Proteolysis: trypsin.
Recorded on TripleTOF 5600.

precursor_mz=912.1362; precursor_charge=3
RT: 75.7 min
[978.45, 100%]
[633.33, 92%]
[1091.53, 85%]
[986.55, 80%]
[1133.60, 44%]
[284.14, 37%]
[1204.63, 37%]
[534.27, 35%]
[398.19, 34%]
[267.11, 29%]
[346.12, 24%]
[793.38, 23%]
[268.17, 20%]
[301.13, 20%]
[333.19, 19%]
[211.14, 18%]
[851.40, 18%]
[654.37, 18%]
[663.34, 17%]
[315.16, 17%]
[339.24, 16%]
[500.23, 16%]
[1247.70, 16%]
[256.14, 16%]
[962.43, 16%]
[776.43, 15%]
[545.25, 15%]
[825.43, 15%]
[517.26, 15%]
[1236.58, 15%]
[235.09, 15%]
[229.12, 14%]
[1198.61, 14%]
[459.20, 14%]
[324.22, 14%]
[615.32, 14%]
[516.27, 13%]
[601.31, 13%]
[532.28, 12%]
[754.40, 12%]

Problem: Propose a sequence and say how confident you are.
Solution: HEPIGVC[Carbamidomethyl]GQIIPWNFPLLMQAWK - 99%

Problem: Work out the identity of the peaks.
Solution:
| m/z | ion |
|---|---|
| 333.19 | y2 |
| 532.28 | y4 |
| 663.34 | y5 |
| 986.55 | y8 |
| 1133.60 | y9 |
| 267.11 | b2 |
| 534.27 | b5 |
| 633.33 | b6 |
| 793.38 | b7 |
| 978.45 | b9 |
| 1091.53 | b10 |
| 1204.63 | b11 |
| 516.27 | b5-H2O |
| 615.32 | b6-H2O |
| 211.14 | int PI |
| 268.17 | int PIG |
| 284.14 | int PW |
| 301.13 | int WN |
| 346.12 | int C[Carbamidomethyl]GQ |
| 398.19 | int PWN |
| 545.25 | int PWNF |

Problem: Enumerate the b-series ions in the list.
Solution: b2, b5, b6, b7, b9, b10 and b11.

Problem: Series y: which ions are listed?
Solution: y2, y4, y5, y8 and y9.